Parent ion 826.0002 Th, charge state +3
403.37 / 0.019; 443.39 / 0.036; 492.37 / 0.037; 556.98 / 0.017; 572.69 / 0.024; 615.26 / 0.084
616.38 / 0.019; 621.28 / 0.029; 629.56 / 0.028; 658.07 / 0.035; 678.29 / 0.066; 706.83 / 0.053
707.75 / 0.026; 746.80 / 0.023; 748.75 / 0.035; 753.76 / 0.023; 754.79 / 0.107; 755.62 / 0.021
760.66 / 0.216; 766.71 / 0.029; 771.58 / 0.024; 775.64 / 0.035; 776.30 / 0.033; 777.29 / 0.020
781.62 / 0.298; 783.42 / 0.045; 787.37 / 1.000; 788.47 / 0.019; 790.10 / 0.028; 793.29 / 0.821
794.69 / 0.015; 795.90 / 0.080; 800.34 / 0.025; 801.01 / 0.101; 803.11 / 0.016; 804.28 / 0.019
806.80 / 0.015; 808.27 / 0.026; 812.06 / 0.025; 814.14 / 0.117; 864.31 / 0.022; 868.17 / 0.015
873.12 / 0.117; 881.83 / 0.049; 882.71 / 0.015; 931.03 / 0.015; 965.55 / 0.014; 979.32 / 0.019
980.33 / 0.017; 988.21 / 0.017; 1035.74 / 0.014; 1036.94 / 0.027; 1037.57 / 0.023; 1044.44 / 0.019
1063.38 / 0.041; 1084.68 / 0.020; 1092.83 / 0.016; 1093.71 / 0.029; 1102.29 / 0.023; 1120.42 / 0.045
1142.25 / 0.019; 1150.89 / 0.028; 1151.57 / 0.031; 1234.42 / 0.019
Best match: SSDPDLSVNSDQES[+79.9663]GVEDLSC[+57.0215]R, probability 50% or SSDPDLS[+79.9663]VNSDQESGVEDLSC[+57.0215]R, probability 15% or SSDPDLSVNS[+79.9663]DQESGVEDLSC[+57.0215]R, probability 15% or SSDPDLSVNSDQESGVEDLS[+79.9663]C[+57.0215]R, probability 5%
Protein's organism: Mus musculus
What each peak is (best match):
403.37 / 0.019 "?"; 443.39 / 0.036 "?"; 492.37 / 0.037 "?"; 556.98 / 0.017 "?"; 572.69 / 0.024 "?"; 615.26 / 0.084 "b6"
616.38 / 0.019 "b6 isotope"; 621.28 / 0.029 "?"; 629.56 / 0.028 "?"; 658.07 / 0.035 "?"; 678.29 / 0.066 "?"; 706.83 / 0.053 "?"
707.75 / 0.026 "?"; 746.80 / 0.023 "?"; 748.75 / 0.035 "?"; 753.76 / 0.023 "?"; 754.79 / 0.107 "?"; 755.62 / 0.021 "?"
760.66 / 0.216 "?"; 766.71 / 0.029 "?"; 771.58 / 0.024 "?"; 775.64 / 0.035 "?"; 776.30 / 0.033 "?"; 777.29 / 0.020 "?"
781.62 / 0.298 "y13²⁺"; 783.42 / 0.045 "b8-H2O"; 787.37 / 1.000 "?"; 788.47 / 0.019 "?"; 790.10 / 0.028 "?"; 793.29 / 0.821 "prec-H3PO4³⁺"
794.69 / 0.015 "?"; 795.90 / 0.080 "?"; 800.34 / 0.025 "?"; 801.01 / 0.101 "?"; 803.11 / 0.016 "?"; 804.28 / 0.019 "?"
806.80 / 0.015 "?"; 808.27 / 0.026 "?"; 812.06 / 0.025 "?"; 814.14 / 0.117 "?"; 864.31 / 0.022 "?"; 868.17 / 0.015 "?"
873.12 / 0.117 "?"; 881.83 / 0.049 "?"; 882.71 / 0.015 "?"; 931.03 / 0.015 "?"; 965.55 / 0.014 "?"; 979.32 / 0.019 "?"
980.33 / 0.017 "?"; 988.21 / 0.017 "?"; 1035.74 / 0.014 "?"; 1036.94 / 0.027 "?"; 1037.57 / 0.023 "?"; 1044.44 / 0.019 "?"
1063.38 / 0.041 "?"; 1084.68 / 0.020 "?"; 1092.83 / 0.016 "?"; 1093.71 / 0.029 "?"; 1102.29 / 0.023 "?"; 1120.42 / 0.045 "?"
1142.25 / 0.019 "?"; 1150.89 / 0.028 "?"; 1151.57 / 0.031 "?"; 1234.42 / 0.019 "?"

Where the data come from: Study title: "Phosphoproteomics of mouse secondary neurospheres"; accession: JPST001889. Sample source (organism): Mus musculus. Sample conditions: material: secondary neurospheres (neural stem cells). The protease here was trypsin. The experiment used LTQ Orbitrap as its mass spectrometer. Fragment masses are of low resolution, good to about 0.5 m/z.